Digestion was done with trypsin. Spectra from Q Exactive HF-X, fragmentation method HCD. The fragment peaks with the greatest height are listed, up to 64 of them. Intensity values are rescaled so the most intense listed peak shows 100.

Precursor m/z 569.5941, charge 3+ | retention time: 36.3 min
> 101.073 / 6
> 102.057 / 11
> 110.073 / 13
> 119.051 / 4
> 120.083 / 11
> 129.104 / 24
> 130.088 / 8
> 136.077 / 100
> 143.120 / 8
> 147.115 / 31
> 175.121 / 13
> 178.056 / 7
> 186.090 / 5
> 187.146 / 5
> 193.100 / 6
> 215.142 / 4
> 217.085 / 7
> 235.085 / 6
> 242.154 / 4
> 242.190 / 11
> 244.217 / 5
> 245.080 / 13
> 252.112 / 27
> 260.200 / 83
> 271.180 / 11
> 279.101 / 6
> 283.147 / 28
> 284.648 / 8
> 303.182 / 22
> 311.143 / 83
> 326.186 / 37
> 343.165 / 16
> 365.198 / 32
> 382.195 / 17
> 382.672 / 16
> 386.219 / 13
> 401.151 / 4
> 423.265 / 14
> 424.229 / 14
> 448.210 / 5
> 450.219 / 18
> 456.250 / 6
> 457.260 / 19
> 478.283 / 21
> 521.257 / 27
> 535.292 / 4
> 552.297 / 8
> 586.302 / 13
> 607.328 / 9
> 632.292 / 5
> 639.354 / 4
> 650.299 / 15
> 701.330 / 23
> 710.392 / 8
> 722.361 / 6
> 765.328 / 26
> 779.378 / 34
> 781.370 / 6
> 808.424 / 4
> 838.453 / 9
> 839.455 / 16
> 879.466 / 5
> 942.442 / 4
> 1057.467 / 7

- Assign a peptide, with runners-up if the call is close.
  NHLIEDGYDEAM(ox)GAR
Estimated confidence: confident, 99%
Other possibilities: none in contention

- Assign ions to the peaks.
  102.057: immonium E
110.073: immonium H
136.077: immonium Y
175.121: y1
235.085: b2-NH3
252.112: b2
303.182: y3
365.198: b3
386.219: y4-CH4SO
450.219: y4
457.260: y5-CH4SO
478.283: b4
521.257: y5
586.302: y6-CH4SO
607.328: b5
632.292: y6-H2O
650.299: y6
701.330: y7-CH4SO
722.361: b6
765.328: y7
779.378: b7
942.442: b8
1057.467: b9

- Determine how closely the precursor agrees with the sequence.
  Computed m/z 569.5861, giving +14.0 ppm error.

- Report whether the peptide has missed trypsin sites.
  No site was missed.

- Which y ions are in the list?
  y1, y3, y4, y5, y6 and y7.